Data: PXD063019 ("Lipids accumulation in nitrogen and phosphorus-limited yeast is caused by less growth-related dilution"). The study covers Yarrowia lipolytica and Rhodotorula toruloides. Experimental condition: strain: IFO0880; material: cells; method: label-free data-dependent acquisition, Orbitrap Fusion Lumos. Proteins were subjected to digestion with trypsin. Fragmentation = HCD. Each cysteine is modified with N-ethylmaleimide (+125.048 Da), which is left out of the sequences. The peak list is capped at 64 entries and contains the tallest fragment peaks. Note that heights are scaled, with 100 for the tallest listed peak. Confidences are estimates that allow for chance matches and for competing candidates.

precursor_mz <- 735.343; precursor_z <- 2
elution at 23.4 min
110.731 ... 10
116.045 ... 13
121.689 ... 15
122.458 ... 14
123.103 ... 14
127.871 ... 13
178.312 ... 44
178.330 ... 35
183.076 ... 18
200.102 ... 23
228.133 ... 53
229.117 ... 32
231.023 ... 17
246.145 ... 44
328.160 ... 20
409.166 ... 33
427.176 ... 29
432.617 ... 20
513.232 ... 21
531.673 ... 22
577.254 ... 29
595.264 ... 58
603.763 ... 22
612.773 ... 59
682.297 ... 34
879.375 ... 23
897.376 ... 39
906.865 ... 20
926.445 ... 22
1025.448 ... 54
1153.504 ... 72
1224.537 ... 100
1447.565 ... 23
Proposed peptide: AHSMPASSQQQAQV
Confidence: 0.99
Modifications: none; Calculated mass: 1468.6729 Da; Intensity explained: 68%; Bonds covered: 6 of 13; Neutral mass: 1468.671 Da
Explained peaks:
m/z 200.102: int QA
m/z 228.133: y2-H2O
m/z 229.117: y2-NH3
m/z 246.145: y2
m/z 328.160: int QQA
m/z 409.166: b4-H2O
m/z 427.176: b4
m/z 513.232: b10²⁺
m/z 577.254: b11²⁺
m/z 595.264: b6
m/z 603.763: b12-H2O²⁺
m/z 612.773: b12²⁺
m/z 682.297: b7
m/z 879.375: b9-H2O
m/z 1025.448: b10
m/z 1153.504: b11
m/z 1224.537: b12